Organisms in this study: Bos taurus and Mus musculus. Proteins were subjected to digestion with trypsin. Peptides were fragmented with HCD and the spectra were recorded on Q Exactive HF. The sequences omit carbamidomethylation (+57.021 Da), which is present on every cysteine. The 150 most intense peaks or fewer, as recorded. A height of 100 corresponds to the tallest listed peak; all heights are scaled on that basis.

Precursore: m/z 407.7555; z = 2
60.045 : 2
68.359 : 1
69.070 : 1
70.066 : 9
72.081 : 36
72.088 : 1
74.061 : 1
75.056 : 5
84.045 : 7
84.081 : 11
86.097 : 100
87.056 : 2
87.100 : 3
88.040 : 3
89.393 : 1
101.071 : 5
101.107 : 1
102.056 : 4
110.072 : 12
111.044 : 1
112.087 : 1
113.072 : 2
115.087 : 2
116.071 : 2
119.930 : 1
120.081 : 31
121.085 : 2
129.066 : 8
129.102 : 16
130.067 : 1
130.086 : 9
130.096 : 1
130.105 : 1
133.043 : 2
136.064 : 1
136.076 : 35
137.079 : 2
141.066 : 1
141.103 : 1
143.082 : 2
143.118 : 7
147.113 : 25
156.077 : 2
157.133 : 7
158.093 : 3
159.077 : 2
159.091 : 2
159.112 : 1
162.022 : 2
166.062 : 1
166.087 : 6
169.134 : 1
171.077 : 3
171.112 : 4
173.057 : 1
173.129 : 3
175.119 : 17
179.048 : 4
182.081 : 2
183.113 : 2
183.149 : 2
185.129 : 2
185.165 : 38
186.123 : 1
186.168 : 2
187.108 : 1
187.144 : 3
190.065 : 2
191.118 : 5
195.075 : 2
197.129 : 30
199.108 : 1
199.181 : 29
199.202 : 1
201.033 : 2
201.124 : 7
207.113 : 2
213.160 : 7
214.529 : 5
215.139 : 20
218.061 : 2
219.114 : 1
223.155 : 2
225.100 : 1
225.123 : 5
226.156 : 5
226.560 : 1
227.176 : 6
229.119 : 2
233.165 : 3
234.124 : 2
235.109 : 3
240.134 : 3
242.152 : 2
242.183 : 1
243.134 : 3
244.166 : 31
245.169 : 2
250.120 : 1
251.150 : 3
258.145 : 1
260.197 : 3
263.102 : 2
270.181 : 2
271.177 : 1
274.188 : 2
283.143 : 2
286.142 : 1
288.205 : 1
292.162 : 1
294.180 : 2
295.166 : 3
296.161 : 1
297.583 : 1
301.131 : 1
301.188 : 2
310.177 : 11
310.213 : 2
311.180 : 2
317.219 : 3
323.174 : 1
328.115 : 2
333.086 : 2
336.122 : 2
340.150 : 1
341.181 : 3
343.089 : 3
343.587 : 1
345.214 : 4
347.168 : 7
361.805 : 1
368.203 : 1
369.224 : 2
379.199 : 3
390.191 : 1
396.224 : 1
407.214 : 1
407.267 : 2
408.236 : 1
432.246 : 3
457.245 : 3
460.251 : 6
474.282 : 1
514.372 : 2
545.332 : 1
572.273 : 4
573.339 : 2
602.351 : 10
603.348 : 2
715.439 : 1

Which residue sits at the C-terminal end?
Lysine [K].

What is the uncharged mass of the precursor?
813.496 Da, which is the difference m/z − 1.00728 multiplied by 2.

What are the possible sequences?
- VLGISTPK: confident, 98%

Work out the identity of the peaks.
| m/z | ion |
|---|---|
| 60.045 | S immonium |
| 70.066 | P immonium |
| 72.081 | V immonium |
| 74.061 | T immonium |
| 84.081 | K-17 immonium |
| 86.097 | L/I immonium |
| 87.100 | L/I immonium M+1 |
| 101.107 | K immonium |
| 129.102 | y1-18 |
| 130.086 | y1-17 |
| 147.113 | y1 |
| 185.165 | a2 |
| 186.168 | a2 M+1 |
| 213.160 | b2 |
| 226.156 | y2-18 |
| 240.134 | internal GIS-18 |
| 242.183 | a3 |
| 244.166 | y2 |
| 245.169 | y2 M+1 |
| 258.145 | internal GIS |
| 270.181 | b3 |
| 286.142 | internal STP |
| 345.214 | y3 |
| 432.246 | y4 |
| 545.332 | y5 |
| 602.351 | y6 |
| 715.439 | y7 |

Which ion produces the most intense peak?
The ion at m/z 86.097 is L/I immonium, corresponding to the immonium ion of leucine or isoleucine.